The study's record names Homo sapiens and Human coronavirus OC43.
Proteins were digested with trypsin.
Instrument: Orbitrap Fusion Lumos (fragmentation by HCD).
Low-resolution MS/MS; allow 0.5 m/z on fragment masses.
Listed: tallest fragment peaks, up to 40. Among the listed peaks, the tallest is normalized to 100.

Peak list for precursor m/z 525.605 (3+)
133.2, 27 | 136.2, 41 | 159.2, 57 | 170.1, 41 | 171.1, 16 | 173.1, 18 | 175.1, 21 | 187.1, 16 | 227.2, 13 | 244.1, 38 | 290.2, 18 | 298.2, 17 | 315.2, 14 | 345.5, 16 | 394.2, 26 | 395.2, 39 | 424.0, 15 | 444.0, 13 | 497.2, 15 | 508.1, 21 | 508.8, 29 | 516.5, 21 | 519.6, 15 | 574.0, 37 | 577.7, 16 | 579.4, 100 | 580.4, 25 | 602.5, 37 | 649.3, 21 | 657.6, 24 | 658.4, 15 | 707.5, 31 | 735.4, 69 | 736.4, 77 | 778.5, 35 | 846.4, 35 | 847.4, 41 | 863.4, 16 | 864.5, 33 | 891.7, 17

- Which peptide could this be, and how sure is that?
  DQQGPGTLAQPAHVR
How sure: almost certain

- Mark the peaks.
  175.1 [y1] | 579.4 [y5] | 290.2 [y5²⁺] | 707.5 [y6] | 778.5 [y7] | 891.7 [y8] | 298.2 [y8³⁺] | 497.2 [y9²⁺] | 574.0 [y11²⁺] | 602.5 [y12²⁺] | 244.1 [b2] | 394.2 [y3-NH3] | 516.5 [y10-H2O²⁺] | 657.6 [y13-H2O²⁺] | 227.2 [b2-NH3] | 580.4 [y5 iso1]

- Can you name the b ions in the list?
  b2.

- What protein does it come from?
  Migration and invasion-inhibitory protein (MIIP, Q5JXC2, Homo sapiens), residues 268 to 282.

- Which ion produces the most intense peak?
  At m/z 579.4 the ion is y5, which denotes the last 5 residues (PAHVR), charge 1+.

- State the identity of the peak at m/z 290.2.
  m/z 290.2 is assigned as y5²⁺, that is, the last 5 residues (PAHVR), charge 2+.